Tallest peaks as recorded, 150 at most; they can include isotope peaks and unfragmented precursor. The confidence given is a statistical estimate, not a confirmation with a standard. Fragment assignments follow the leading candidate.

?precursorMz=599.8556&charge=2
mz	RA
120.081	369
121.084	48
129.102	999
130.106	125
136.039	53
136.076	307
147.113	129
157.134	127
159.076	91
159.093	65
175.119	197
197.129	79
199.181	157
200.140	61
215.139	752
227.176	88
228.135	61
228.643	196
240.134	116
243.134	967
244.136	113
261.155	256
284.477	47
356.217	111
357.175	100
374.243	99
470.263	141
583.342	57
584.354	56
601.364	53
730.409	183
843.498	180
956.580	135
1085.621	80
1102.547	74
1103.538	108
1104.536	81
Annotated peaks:
m/z 147.113: y1 +K
m/z 261.155: y2 +N
m/z 374.243: y3 +L
m/z 730.409: y6 +ENL
m/z 843.498: y7 +I
m/z 956.580: y8 +I
m/z 1085.621: y9 +E
m/z 243.134: b2 +IE
m/z 356.217: b3 +I
m/z 129.102: y1-H2O
m/z 215.139: a2
m/z 199.181: II-CO internal
m/z 200.140: NL-CO internal
m/z 227.176: II internal
m/z 228.135: NL internal
m/z 357.175: IEN internal
m/z 470.263: IIEN internal
m/z 130.106: y1-H2O 13C
m/z 244.136: b2 13C
Ranked matches:
1. IEIIENLLNK (99%)
Chemical formula: C54H95N13O17 | Precursor error: -0.2 ppm | Share of listed intensity explained: 69% | Bond coverage: 7 of 9 | Order taken from the database: E5-L7

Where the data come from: The proteins had been digested by trypsin. Fragmentation by HCD; spectra measured on Q Exactive HF.